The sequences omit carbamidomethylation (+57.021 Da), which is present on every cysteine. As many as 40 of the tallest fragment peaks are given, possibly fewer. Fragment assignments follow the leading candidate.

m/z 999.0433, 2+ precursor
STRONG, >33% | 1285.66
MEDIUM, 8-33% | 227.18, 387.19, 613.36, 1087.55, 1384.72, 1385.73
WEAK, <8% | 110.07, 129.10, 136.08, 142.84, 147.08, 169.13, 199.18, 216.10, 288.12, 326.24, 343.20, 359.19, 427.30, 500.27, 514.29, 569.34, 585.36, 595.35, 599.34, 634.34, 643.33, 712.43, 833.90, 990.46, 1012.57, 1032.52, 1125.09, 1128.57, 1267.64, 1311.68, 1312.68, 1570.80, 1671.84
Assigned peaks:
- y5, 634.34
- y9, 1087.55
- y11 +PT, 1285.66
- y11++, 643.33
- y12 +V, 1384.72
- y14 +GE, 1570.80
- y15 +T, 1671.84
- b2 +LL, 227.18
- b3 +V, 326.24
- b4 +T, 427.30
- b6 +GE, 613.36
- b7 +V, 712.43
- y11-H2O, 1267.64
- b6-H2O, 595.35
- a2, 199.18
- a6, 585.36
- internal TGE, 288.12
- internal VTGE, 387.19
- y12 13C, 1385.73
Candidate peptides:
1. LLVTGEVPTPEQVSWVSR (prob. 90%)
Chemical formula: C90H145N23O28 | Theoretical neutral mass: 1996.0629 Da | Mass error: +4.6 ppm | Bonds covered: 7 of 17 | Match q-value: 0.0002 | From protein: Citrate synthase (CS, A0A8V1A0Y3) | Position in protein: 126-143 | Organism: Gallus gallus | Residues whose order the peaks leave open: G5-E6, P8-T9, P10-V13, S14-R18

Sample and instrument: Conditions of this sample: organism: Gallus gallus; fraction: high-pH fraction 7. Enzymatic digestion was performed using trypsin. Acquisition: HCD on Q Exactive.